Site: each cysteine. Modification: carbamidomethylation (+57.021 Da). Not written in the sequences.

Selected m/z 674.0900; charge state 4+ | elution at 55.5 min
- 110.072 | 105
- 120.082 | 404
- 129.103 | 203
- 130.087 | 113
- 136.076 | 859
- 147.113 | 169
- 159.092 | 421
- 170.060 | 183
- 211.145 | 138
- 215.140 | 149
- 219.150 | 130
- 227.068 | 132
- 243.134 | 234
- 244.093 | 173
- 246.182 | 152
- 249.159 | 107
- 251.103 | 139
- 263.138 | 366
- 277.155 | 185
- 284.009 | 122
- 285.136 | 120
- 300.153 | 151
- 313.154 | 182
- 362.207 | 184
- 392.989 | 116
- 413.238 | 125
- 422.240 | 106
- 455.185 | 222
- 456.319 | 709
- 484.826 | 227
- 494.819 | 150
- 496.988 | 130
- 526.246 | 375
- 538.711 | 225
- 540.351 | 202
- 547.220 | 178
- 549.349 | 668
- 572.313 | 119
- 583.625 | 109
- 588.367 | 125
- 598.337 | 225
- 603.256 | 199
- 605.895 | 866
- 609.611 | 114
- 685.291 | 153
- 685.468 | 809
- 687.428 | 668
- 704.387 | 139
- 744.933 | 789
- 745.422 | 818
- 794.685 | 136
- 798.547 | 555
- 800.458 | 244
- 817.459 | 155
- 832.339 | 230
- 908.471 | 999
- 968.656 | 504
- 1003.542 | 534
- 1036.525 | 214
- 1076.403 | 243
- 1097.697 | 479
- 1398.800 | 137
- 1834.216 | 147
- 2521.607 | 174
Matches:
1. WMHFTEEDQDYLEGLLTKPIVK isolated at M+1 - probable, 90%
Mods: none | Molecular formula: C124H186N28O37S | Theoretical neutral mass: 2691.3254 Da | Explained intensity: 63% | Cleavages seen: 13 of 21 | Stretches of unproven order: W1-H3, F4-E6, E7-D8, G14-L15, T17-K18, P19-I20
Fragment annotation: 605.90 (y11^2); 136.08 (Imm-Y); 685.47 (y6); 744.93 (y13^2); 456.32 (y4); 687.43 (y12^2); 549.35 (y10^2); 798.55 (y7); 968.66 (y9); 1097.70 (y10); 159.09 (Imm-W); 120.08 (Imm-F); 800.46 (y14-NH3^2); 1076.40 (b8); 243.13 (internal LE); 832.34 (b6); 484.83 (y9^2); 538.71 (b8^2); 455.19 (b3); 129.10 (y1-H2O); 540.35 (y10-H2O^2); 277.16 (internal YL); 244.09 (internal DQ); 147.11 (y1); 685.29 (b5-H2O); 246.18 (y2); 300.15 (internal LEG); 215.14 (internal LT); 211.15 (internal PI); 413.24 (internal LEGL); 285.14 (internal HF); 130.09 (y1-NH3); 249.16 (internal YL-CO); 110.07 (Imm-H)

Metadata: In terms of species, the sample is from Homo sapiens. Cleavage enzyme: trypsin. These are HCD spectra.